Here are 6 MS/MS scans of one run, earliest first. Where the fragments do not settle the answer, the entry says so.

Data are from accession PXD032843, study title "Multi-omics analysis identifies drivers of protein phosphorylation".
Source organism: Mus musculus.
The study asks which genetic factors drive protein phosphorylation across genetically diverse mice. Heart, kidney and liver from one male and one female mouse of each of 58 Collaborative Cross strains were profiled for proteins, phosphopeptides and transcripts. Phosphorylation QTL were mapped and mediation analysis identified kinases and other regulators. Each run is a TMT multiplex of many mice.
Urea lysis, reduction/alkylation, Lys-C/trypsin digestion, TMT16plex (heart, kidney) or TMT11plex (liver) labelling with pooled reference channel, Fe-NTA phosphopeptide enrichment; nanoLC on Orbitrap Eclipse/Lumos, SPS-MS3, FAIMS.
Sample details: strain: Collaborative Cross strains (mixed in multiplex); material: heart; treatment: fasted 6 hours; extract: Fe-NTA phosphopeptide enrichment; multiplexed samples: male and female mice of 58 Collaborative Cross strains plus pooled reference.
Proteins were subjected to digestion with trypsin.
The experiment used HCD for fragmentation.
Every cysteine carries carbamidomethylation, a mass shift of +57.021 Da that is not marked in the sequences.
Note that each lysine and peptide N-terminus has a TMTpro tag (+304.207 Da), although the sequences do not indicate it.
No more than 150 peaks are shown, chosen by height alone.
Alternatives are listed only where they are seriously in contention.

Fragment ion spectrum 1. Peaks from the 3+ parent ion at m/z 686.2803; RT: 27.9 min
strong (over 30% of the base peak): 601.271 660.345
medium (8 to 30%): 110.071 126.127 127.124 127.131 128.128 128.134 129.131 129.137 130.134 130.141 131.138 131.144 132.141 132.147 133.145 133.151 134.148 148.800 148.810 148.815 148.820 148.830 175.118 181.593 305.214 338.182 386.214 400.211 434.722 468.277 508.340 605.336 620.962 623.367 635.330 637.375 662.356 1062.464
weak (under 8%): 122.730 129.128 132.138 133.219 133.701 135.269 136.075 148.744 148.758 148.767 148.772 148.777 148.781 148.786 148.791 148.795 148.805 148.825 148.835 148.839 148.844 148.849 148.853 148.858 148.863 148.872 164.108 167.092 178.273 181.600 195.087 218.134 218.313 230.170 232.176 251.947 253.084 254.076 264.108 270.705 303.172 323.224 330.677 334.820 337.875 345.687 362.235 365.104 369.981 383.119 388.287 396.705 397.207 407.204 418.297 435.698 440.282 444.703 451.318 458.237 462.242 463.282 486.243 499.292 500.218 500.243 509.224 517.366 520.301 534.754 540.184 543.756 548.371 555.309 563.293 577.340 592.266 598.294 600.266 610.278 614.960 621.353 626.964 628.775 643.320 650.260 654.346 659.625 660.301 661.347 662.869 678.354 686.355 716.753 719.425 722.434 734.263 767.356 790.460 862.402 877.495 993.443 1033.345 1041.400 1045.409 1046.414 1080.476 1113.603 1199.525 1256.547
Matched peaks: 175.118 (y1) | 338.182 (y2) | 468.277 (b1) | 605.336 (b2) | 303.172 (b2++) | 662.356 (b3) | 400.211 (b4++) | 650.260 (b8++) | 407.204 (y3-H3PO4) | 563.293 (y5-H3PO4) | 660.345 (y6-H3PO4) | 330.677 (y6-H3PO4++) | 862.402 (y8-H3PO4) | 993.443 (y9-H3PO4) | 434.722 (b5-H3PO4++) | 500.243 (b6-H3PO4++) | 543.756 (b7-H3PO4++) | 601.271 (b8-H3PO4++) | 440.282 (a1) | 577.340 (a2) | 110.071 (imm(H)) | 136.075 (imm(Y)) | 305.214 (cleaved tag) | 126.127 (reporter) | 127.124 (reporter) | 127.131 (reporter) | 128.128 (reporter) | 128.134 (reporter) | 129.128 (reporter) | 129.131 (reporter) | 129.137 (reporter) | 130.134 (reporter) | 130.141 (reporter) | 131.138 (reporter) | 131.144 (reporter) | 132.138 (reporter) | 132.141 (reporter) | 132.147 (reporter) | 133.145 (reporter) | 133.151 (reporter) | 134.148 (reporter) | 661.347 (y6-H3PO4 isotope)
Best match: YHGHS[+79.9663]MSDPGVS[+79.9663]YR
Posterior probability: 0.99
Next best: none found

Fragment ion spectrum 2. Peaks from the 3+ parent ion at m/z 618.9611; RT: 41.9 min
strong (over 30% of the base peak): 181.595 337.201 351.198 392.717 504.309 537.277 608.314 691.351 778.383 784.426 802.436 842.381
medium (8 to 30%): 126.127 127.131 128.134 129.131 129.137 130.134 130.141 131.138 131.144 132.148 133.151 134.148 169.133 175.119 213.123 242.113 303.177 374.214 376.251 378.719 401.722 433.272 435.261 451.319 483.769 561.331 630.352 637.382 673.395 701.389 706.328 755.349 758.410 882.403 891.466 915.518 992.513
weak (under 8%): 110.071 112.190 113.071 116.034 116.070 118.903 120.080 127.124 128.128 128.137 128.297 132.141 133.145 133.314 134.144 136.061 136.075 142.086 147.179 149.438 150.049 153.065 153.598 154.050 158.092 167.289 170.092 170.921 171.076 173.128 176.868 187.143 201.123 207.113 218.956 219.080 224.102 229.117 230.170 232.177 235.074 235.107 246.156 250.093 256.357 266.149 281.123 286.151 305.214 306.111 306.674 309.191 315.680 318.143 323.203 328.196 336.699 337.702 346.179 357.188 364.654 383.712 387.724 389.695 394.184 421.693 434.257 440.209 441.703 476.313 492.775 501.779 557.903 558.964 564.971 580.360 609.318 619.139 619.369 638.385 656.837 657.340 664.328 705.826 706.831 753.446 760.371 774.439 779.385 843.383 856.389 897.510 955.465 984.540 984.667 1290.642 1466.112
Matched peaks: 175.119 (y1) | 246.156 (y2) | 303.177 (y3) | 374.214 (y4) | 537.277 (y5) | 608.314 (y6) | 755.349 (y7) | 842.381 (y8) | 421.693 (y8++) | 955.465 (y9) | 376.251 (b1) | 433.272 (b2) | 504.309 (b3) | 561.331 (b4) | 158.092 (y1-NH3) | 286.151 (y3-NH3) | 357.188 (y4-NH3) | 691.351 (y7-CH4SO) | 778.383 (y8-CH4SO) | 389.695 (y8-CH4SO++) | 891.466 (y9-CH4SO) | 992.513 (y10-CH4SO) | 630.352 (b5-H3PO4) | 701.389 (b6-H3PO4) | 802.436 (b7-H3PO4) | 882.403 (b7-H2O) | 915.518 (b8-H3PO4) | 476.313 (a3) | 306.111 (internal SM[+15.9949]A) | 136.075 (imm(Y)) | 305.214 (cleaved tag) | 126.127 (reporter) | 127.124 (reporter) | 127.131 (reporter) | 128.128 (reporter) | 128.134 (reporter) | 128.137 (reporter) | 129.131 (reporter) | 129.137 (reporter) | 130.134 (reporter) | 130.141 (reporter) | 131.138 (reporter) | 131.144 (reporter) | 132.141 (reporter) | 132.148 (reporter) | 133.145 (reporter) | 133.151 (reporter) | 134.144 (reporter) | 134.148 (reporter) | 609.318 (y6 isotope) | 779.385 (y8-CH4SO isotope) | 843.383 (y8 isotope)
Best match: AGAGS[+79.9663]ATLSM[+15.9949]AYAGAR
Posterior probability: 0.99
Next best: none found

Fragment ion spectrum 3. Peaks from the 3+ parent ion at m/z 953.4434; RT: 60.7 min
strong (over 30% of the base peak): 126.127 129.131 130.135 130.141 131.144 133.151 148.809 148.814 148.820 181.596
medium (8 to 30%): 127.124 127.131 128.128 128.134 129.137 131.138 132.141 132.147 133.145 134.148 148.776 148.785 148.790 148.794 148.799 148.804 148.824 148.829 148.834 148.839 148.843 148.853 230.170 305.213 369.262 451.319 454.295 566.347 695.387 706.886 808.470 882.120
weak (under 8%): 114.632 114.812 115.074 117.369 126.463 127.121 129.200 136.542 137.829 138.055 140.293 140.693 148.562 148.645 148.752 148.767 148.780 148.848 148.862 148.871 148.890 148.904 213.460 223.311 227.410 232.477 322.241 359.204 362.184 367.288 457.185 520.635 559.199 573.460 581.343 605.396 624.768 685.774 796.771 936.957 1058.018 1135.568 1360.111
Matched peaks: 451.319 (y1) | 566.347 (y2) | 695.387 (y3) | 808.470 (y4) | 369.262 (b1++) | 1135.568 (y7-H3PO4) | 454.295 (b3-H3PO4++) | 706.886 (b7-H3PO4++) | 305.213 (cleaved tag) | 126.127 (reporter) | 127.121 (reporter) | 127.124 (reporter) | 127.131 (reporter) | 128.128 (reporter) | 128.134 (reporter) | 129.131 (reporter) | 129.137 (reporter) | 130.135 (reporter) | 130.141 (reporter) | 131.138 (reporter) | 131.144 (reporter) | 132.141 (reporter) | 132.147 (reporter) | 133.145 (reporter) | 133.151 (reporter) | 134.148 (reporter)
Best match: KTS[+79.9663]FDENDS[+79.9663]EELEDK
Posterior probability: 0.70
Next best: KT[+79.9663]SFDENDS[+79.9663]EELEDK [0.20]
These differ only in where the modification sits.

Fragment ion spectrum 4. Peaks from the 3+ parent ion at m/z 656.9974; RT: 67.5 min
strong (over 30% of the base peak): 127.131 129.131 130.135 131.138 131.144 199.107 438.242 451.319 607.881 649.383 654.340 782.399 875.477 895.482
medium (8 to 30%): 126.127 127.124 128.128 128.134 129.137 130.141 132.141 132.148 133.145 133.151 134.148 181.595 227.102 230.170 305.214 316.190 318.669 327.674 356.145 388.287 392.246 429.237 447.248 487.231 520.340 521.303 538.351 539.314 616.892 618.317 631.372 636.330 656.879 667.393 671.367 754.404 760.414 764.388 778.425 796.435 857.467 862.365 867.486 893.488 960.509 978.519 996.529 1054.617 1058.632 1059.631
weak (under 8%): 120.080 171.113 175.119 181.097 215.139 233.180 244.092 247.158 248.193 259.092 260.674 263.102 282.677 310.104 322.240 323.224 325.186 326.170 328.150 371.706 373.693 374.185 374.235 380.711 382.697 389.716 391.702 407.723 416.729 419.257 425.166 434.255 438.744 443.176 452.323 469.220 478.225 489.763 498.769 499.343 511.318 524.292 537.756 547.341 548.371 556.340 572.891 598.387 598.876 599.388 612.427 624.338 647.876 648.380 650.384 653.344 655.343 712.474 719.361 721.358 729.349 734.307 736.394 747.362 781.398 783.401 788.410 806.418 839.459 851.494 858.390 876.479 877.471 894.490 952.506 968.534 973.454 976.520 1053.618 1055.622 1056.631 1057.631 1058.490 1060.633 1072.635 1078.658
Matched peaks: 451.319 (y1) | 618.317 (y2) | 747.362 (y3) | 374.185 (y3++) | 973.454 (y5) | 487.231 (y5++) | 537.756 (y6++) | 392.246 (b1) | 539.314 (b2) | 654.340 (b3) | 782.399 (b4) | 895.482 (b5) | 996.529 (b6) | 520.340 (y2-H3PO4) | 260.674 (y2-H3PO4++) | 649.383 (y3-H3PO4) | 729.349 (y3-H2O) | 778.425 (y4-H3PO4) | 858.390 (y4-H2O) | 389.716 (y4-H3PO4++) | 875.477 (y5-H3PO4) | 438.242 (y5-H3PO4++) | 478.225 (y5-H2O++) | 976.520 (y6-H3PO4) | 521.303 (b2-H2O) | 636.330 (b3-H2O) | 764.388 (b4-H2O) | 877.471 (b5-H2O) | 978.519 (b6-H2O) | 511.318 (a2) | 754.404 (a4) | 867.486 (a5) | 968.534 (a6) | 624.338 (p-H3PO4+++) | 171.113 (internal TP-CO) | 181.097 (internal TP-H2O) | 199.107 (internal TP) | 215.139 (internal LT) | 227.102 (internal PE) | 244.092 (internal DQ) | 259.092 (internal EE) | 263.102 (internal FD) | 328.150 (internal TPE) | 356.145 (internal PEE) | 120.080 (imm(F)) | 305.214 (cleaved tag) | 126.127 (reporter) | 127.124 (reporter) | 127.131 (reporter) | 128.128 (reporter) | 128.134 (reporter) | 129.131 (reporter) | 129.137 (reporter) | 130.135 (reporter) | 130.141 (reporter) | 131.138 (reporter) | 131.144 (reporter) | 132.141 (reporter) | 132.148 (reporter) | 133.145 (reporter) | 133.151 (reporter) | 134.148 (reporter) | 438.744 (y5-H3PO4++ isotope) | 452.323 (y1 isotope) | 650.384 (y3-H3PO4 isotope) | 655.343 (b3 isotope) | 783.401 (b4 isotope) | 876.479 (y5-H3PO4 isotope)
Best match: SFDQLTPEES[+79.9663]K
Posterior probability: 0.99
Next best: none found

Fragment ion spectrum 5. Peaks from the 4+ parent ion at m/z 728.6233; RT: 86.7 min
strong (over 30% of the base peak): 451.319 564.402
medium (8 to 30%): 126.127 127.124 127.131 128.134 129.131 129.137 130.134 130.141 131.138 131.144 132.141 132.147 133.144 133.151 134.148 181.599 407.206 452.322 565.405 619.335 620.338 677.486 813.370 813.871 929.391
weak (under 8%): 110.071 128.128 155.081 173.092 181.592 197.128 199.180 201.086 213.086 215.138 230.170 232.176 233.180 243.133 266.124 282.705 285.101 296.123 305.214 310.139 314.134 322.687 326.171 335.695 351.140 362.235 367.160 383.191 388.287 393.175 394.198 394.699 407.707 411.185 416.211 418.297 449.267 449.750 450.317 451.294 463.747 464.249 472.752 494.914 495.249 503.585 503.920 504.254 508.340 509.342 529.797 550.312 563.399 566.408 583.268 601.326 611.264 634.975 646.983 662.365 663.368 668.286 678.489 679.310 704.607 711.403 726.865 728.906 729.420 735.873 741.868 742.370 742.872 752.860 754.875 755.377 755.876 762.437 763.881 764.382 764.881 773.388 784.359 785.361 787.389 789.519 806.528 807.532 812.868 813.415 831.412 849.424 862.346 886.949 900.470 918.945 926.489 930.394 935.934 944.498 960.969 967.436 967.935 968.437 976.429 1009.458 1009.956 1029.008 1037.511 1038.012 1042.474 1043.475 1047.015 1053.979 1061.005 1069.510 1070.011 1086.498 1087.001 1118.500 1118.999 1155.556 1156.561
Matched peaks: 451.319 (y1) | 564.402 (y2) | 282.705 (y2++) | 677.486 (y3) | 806.528 (y4) | 362.235 (b1) | 449.267 (b2) | 550.312 (b3) | 929.391 (b6) | 1042.474 (b7) | 1155.556 (b8) | 784.359 (b11++) | 812.868 (b12++) | 967.436 (b15++) | 619.335 (b4-H3PO4) | 831.412 (b6-H3PO4) | 944.498 (b7-H3PO4) | 763.881 (b12-H3PO4++) | 155.081 (internal GP) | 173.092 (internal TA) | 201.086 (internal AE) | 213.086 (internal PD) | 215.138 (internal EI-CO) | 243.133 (internal EI) | 266.124 (internal HQ) | 285.101 (internal M[+15.9949]H) | 296.123 (internal PDT-H2O) | 310.139 (internal PPD) | 314.134 (internal PDT) | 326.171 (internal PDL) | 367.160 (internal GPPD) | 411.185 (internal PPDT) | 611.264 (internal PPDTAE) | 110.071 (imm(H)) | 305.214 (cleaved tag) | 126.127 (reporter) | 127.124 (reporter) | 127.131 (reporter) | 128.128 (reporter) | 128.134 (reporter) | 129.131 (reporter) | 129.137 (reporter) | 130.134 (reporter) | 130.141 (reporter) | 131.138 (reporter) | 131.144 (reporter) | 132.141 (reporter) | 132.147 (reporter) | 133.144 (reporter) | 133.151 (reporter) | 134.148 (reporter) | 452.322 (y1 isotope) | 565.405 (y2 isotope) | 566.408 (y2 2nd isotope) | 620.338 (b4-H3PO4 isotope) | 678.489 (y3 isotope) | 764.382 (b12-H3PO4++ isotope) | 764.881 (b12-H3PO4++ 2nd isotope) | 807.532 (y4 isotope) | 813.370 (b12++ isotope) | 813.871 (b12++ 2nd isotope) | 930.394 (b6 isotope) | 967.935 (b15++ isotope) | 968.437 (b15++ 2nd isotope) | 1043.475 (b7 isotope) | 1156.561 (b8 isotope)
Best match: GSTS[+79.9663]PDLLM[+15.9949]HQGPPDTAEIIK
Posterior probability: 0.98
Next best: none found

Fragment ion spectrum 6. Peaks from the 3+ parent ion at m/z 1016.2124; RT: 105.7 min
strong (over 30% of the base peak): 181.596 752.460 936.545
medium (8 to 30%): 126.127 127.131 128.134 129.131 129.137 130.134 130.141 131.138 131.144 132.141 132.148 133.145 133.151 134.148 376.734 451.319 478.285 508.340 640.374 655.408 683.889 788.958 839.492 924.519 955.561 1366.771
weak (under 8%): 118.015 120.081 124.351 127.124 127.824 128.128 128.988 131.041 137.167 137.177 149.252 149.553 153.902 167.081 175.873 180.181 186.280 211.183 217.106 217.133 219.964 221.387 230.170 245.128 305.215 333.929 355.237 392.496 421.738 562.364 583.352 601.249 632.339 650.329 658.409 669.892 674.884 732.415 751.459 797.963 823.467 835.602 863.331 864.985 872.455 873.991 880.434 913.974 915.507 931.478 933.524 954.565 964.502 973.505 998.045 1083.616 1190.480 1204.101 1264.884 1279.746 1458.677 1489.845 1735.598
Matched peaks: 451.319 (y1) | 508.340 (y2) | 655.408 (y3) | 752.460 (y4) | 376.734 (y4++) | 839.492 (y5) | 936.545 (y6) | 1083.616 (y7) | 562.364 (b2) | 632.339 (b9++) | 955.561 (b7-H3PO4) | 478.285 (b7-H3PO4++) | 583.352 (b9-H3PO4++) | 1279.746 (b10-H3PO4) | 640.374 (b10-H3PO4++) | 1366.771 (b11-H3PO4) | 683.889 (b11-H3PO4++) | 732.415 (b12-H3PO4++) | 788.958 (b13-H3PO4++) | 872.455 (b14-H2O++) | 933.524 (b16-H3PO4++) | 973.505 (b16-H2O++) | 217.133 (internal FP-CO) | 245.128 (internal FP) | 120.081 (imm(F)) | 305.215 (cleaved tag) | 126.127 (reporter) | 127.124 (reporter) | 127.131 (reporter) | 128.128 (reporter) | 128.134 (reporter) | 129.131 (reporter) | 129.137 (reporter) | 130.134 (reporter) | 130.141 (reporter) | 131.138 (reporter) | 131.144 (reporter) | 132.141 (reporter) | 132.148 (reporter) | 133.145 (reporter) | 133.151 (reporter) | 134.148 (reporter)
Best match: TRPGAVS[+79.9663]PLNSPLSTTFPSPFGK
Posterior probability: 0.99
Next best: none found